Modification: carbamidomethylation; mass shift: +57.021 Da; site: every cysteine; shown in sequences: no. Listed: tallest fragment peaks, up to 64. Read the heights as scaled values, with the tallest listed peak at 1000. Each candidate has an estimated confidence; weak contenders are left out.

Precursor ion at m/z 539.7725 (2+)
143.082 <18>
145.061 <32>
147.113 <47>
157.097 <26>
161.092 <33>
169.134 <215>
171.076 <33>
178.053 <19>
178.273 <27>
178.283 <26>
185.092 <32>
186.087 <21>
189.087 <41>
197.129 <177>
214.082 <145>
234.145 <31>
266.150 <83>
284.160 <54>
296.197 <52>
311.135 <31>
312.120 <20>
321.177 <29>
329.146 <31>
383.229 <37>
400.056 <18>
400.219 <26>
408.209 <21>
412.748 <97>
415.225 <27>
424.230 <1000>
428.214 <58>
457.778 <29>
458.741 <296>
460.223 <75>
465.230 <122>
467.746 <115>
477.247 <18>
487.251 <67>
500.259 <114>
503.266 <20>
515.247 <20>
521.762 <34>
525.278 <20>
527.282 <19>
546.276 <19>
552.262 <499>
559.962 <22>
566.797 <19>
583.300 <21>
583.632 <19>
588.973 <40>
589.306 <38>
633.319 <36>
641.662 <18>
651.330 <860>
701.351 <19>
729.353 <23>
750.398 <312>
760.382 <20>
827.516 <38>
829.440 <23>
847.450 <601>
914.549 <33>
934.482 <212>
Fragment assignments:
| m/z | ion |
|---|---|
| 147.113 | y1 |
| 234.145 | y2 |
| 321.177 | y3 |
| 408.209 | y4 |
| 465.230 | y5 |
| 552.262 | y6 |
| 651.330 | y7 |
| 750.398 | y8 |
| 847.450 | y9 |
| 424.230 | y9(2+) |
| 934.482 | y10 |
| 467.746 | y10(2+) |
| 145.061 | b1 |
| 329.146 | b3 |
| 428.214 | b4 |
| 527.282 | b5 |
| 633.319 | y7-H2O |
| 829.440 | y9-H2O |
| 415.225 | y9-H2O(2+) |
| 458.741 | y10-H2O(2+) |
| 214.082 | b2-H2O |
| 311.135 | b3-H2O |
| 400.219 | a4 |
| 157.097 | internal SP-CO |
| 169.134 | internal PV-CO |
| 185.092 | internal SP |
| 197.129 | internal PV |
| 266.150 | internal SPV-H2O |
| 284.160 | internal SPV |
| 296.197 | internal PVV |
| 383.229 | internal SPVV |
Proposed sequence: [Carbamyl]-TSPVVSGSSSK, probability 0.80; or other, probability 0.20

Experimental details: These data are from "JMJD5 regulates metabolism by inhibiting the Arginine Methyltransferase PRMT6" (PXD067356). Organisms in this study: Homo sapiens and Mus musculus. Peptides were generated by digestion with trypsin. MS2 spectra: HCD, acquired on Orbitrap Fusion Lumos.